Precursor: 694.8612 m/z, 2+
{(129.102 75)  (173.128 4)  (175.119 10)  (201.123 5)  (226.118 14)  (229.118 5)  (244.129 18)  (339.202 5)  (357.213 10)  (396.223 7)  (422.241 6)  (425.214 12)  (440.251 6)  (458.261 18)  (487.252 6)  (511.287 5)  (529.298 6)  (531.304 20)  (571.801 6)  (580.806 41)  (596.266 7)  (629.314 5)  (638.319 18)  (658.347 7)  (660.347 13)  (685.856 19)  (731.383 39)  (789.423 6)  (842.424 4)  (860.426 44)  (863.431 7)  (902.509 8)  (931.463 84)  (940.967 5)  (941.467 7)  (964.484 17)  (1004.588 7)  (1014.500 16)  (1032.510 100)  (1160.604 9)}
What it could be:
1. LDKTAEAEGWLR (0.99)
Mods: none; Calculated monoisotopic mass: 1387.7096 Da; Mass error: -1.2 ppm; Share of listed intensity explained: 72%; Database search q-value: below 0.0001; Measured neutral mass: 1387.708 Da
Peak identities: y1+ = 175.119, a2+ = 201.123, b2+ = 229.118, internal-DK = 244.129, b3-H2O+ = 339.202, b3+ = 357.213, b4-H2O+ = 440.251, b4+ = 458.261, b5-H2O+ = 511.287, b5+ = 529.298, y4+ = 531.304, y10-H2O++ = 571.801, y10++ = 580.806, y11-H2O++ = 629.314, y11++ = 638.319, y5+ = 660.347, precursor-H2O++ = 685.856, y6+ = 731.383, y7+ = 860.426, y8+ = 931.463, y9-H2O+ = 1014.500, y9+ = 1032.510, y10+ = 1160.604

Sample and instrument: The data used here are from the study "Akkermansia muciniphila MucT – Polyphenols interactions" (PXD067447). The sample was prepared from Akkermansia muciniphila ATCC BAA-835. The sample: strain: MucT (ATCC BAA-835); material: cells; medium: basal medium; treatment: vehicle control; time: 21 h. The proteins had been digested by trypsin. Instrument: Orbitrap Exploris 480; fragmentation: HCD.